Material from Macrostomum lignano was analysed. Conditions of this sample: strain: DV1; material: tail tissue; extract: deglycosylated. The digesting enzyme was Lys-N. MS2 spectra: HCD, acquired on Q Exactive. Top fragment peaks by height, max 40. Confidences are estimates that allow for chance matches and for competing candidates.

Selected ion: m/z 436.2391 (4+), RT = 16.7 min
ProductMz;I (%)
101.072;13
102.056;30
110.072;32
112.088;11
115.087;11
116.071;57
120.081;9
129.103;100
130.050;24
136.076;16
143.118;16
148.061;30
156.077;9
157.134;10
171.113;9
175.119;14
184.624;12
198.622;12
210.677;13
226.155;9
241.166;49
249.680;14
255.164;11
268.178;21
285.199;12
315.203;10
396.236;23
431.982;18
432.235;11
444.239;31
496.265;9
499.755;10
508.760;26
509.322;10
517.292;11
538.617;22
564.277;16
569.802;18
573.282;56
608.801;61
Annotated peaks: 148.06 = y(1) +E; 444.24 = y(8)^2; 508.76 = y(9)^2 +E; 573.28 = y(10)^2 +E; 608.80 = y(11)^2 +A; 538.62 = y(14)^3 +RQL; 130.05 = y(1)-H2O; 499.76 = y(9)-H2O^2; 564.28 = y(10)-H2O^2; 268.18 = b(2)-NH3; 396.24 = b(3)-NH3; 198.62 = b(3)-NH3^2; 509.32 = b(4)-NH3; 255.16 = b(4)-NH3^2; 431.98 = p-NH3^4; 143.12 = AV-CO internal; 171.11 = AV internal; 101.07 = imm. Q; 102.06 = imm. E; 112.09 = imm. R-NH3; 432.24 = p-NH3^4+i
Candidate sequences:
  KRQLAEEGRAREAVE	99%
Modified residues: none
Elemental formula: C71H124N26O25
Theoretical neutral mass: 1740.9231 Da
Observed mass: 1740.927 Da